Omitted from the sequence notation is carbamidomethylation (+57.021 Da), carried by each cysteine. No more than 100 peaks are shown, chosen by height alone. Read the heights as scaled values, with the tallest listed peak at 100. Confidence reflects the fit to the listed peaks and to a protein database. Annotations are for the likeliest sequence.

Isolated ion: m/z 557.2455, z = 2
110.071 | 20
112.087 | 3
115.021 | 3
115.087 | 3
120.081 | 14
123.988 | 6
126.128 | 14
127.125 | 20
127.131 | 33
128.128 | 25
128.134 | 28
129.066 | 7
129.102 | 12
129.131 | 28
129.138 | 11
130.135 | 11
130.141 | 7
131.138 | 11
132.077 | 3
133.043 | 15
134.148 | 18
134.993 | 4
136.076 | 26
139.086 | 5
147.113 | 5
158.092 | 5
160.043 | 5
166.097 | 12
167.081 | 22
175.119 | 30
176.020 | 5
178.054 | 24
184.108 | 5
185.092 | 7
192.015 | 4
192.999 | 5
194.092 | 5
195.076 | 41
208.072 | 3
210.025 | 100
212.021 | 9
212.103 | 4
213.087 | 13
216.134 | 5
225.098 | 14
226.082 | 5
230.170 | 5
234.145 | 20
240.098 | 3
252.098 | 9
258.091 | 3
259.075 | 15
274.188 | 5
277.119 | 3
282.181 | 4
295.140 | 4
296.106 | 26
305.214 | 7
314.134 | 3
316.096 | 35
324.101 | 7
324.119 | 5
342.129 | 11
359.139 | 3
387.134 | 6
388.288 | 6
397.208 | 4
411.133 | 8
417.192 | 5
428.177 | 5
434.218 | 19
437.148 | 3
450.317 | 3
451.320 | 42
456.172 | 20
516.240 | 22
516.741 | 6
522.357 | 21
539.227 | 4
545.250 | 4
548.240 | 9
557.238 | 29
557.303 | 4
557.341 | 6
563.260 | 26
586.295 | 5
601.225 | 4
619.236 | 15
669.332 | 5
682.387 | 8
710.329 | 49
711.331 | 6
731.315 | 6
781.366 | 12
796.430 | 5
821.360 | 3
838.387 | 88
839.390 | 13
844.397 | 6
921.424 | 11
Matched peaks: [(175.119, "y1"), (274.188, "y2"), (434.218, "y3"), (563.260, "y4"), (710.329, "y5"), (781.366, "y6"), (838.387, "y7"), (158.092, "y1-NH3"), (417.192, "y3-NH3"), (545.250, "y4-H2O"), (821.360, "y7-NH3"), (921.424, "y8-CH4SO"), (212.103, "b2-CH4SO"), (258.091, "b2-H2O"), (259.075, "b2-NH3"), (316.096, "b3-NH3"), (387.134, "b4-NH3"), (548.240, "parent-H2O²⁺"), (437.148, "internal FEC"), (112.087, "Imm-R-NH3"), (120.081, "Imm-F"), (133.043, "Imm-C(cam)"), (711.331, "y5 13C"), (839.390, "y7 13C")]
Rank 1: QM[Oxidation]GAFECVR
Est. probability: 0.99
Modified residues: oxidation on M2 | Chemical formula: C45H72N14O15S2 | Calculated mass: 1112.4743 Da | Error: +1.9 ppm | Explained intensity: 29% | Bonds covered: 7 of 8 | Source protein: Solute carrier family 25 member 36 (Slc25a36, Q922G0) | Residues: 157-165 | Protein's organism: Mus musculus | Measured neutral mass: 1112.476 Da | Stretches of unproven order: Q1-M2

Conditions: The study's record names Acyrthosiphon pisum and Mus musculus. Conditions of this sample: material: tissue membrane protein fraction (pooled TMT mix of six tissues); tmt channels: kidney, heart, brain, liver, brown adipose tissue, white adipose tissue (2 replicates each), tissue mixture; extract: SDC-ACE enriched de-palmitoylated peptides; method: TMTpro labelling, high pH RP fractionation, Orbitrap Exploris 480, HCD; fraction: high pH fraction 03. The peptides come from proteins digested with trypsin. Dissociation method: HCD.